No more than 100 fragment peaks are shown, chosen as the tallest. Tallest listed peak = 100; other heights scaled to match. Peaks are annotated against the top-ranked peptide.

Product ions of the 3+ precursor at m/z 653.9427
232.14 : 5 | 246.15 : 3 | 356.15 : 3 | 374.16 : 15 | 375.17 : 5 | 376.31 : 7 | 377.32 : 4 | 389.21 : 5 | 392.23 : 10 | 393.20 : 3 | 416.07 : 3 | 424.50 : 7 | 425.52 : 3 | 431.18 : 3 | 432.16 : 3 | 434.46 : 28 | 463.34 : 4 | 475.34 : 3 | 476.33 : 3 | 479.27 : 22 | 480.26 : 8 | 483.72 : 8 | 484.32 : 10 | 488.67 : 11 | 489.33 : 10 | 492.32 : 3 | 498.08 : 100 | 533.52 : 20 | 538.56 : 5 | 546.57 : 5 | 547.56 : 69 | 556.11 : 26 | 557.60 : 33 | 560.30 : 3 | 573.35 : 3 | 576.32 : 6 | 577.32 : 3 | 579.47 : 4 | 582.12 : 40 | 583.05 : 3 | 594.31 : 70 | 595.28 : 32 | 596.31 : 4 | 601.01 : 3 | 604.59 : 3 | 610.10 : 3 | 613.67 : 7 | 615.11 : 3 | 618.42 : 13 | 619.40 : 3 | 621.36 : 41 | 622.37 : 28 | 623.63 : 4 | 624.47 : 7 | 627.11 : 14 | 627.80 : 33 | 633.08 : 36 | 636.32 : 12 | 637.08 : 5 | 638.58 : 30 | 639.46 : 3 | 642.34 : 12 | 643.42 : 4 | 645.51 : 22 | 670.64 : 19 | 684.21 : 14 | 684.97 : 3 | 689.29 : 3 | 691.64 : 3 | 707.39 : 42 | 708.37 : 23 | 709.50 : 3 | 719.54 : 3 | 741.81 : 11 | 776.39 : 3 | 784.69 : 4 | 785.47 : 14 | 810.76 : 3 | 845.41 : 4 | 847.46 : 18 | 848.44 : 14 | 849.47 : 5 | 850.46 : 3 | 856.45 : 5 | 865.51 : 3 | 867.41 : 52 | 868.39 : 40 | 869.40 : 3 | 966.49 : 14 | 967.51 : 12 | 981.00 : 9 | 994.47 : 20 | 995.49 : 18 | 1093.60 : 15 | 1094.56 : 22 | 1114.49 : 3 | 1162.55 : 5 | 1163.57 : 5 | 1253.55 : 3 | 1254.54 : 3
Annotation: 232.14 = y2 | 392.23 = y3 | 479.27 = y4 | 594.31 = y5 | 707.39 = y6 | 867.41 = y7 | 434.46 = y7²⁺ | 966.49 = y8 | 557.60 = y9²⁺ | 670.64 = y11²⁺ | 492.32 = b2 | 621.36 = b3 | 847.46 = b5 | 994.47 = b6 | 1093.60 = b7 | 547.56 = b7²⁺ | 1253.55 = b8 | 684.21 = b9²⁺ | 741.81 = b10²⁺ | 374.16 = y3-H2O | 576.32 = y5-H2O | 618.42 = b8-H2O²⁺ | 393.20 = y3+i | 480.26 = y4+i | 595.28 = y5+i | 708.37 = y6+i | 1254.54 = b8+i
Suggested sequence: [+229.1629]-DM[+15.9949]EPEM[+15.9949]VC[+57.0215]IDSC[+57.0215]GR (firm, 99%)
Modifications: a TMT 6/10/11-plex tag on the N-terminus, oxidation on M2, oxidation on M6, carbamidomethylation on C8 and carbamidomethylation on C12
Calculated mass: 1958.8045 Da
Error: +0.9 ppm
Share of listed intensity explained: 45%
Bond coverage: 10 of 13
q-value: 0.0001
Protein match: Exosome complex component RRP40 (EXOSC3, Q9NQT5)
Precursor neutral mass: 1958.806 Da

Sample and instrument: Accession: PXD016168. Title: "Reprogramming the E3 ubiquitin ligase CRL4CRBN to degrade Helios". The sample was sourced from Homo sapiens. Sample conditions: run type: fraction series; strain: Jurkat; material: cells; health: T-cell acute lymphoblastic leukemia cell line; time: 4 hours; tmt channels: vehicle (DMSO) x3, ALV1 1 µM, ALV2 1 µM; fraction: 14. Digested with trypsin. The fragmentation method was CID, and the measurements were made on Orbitrap Fusion Lumos. Low-resolution MS/MS; allow 0.5 m/z on fragment masses.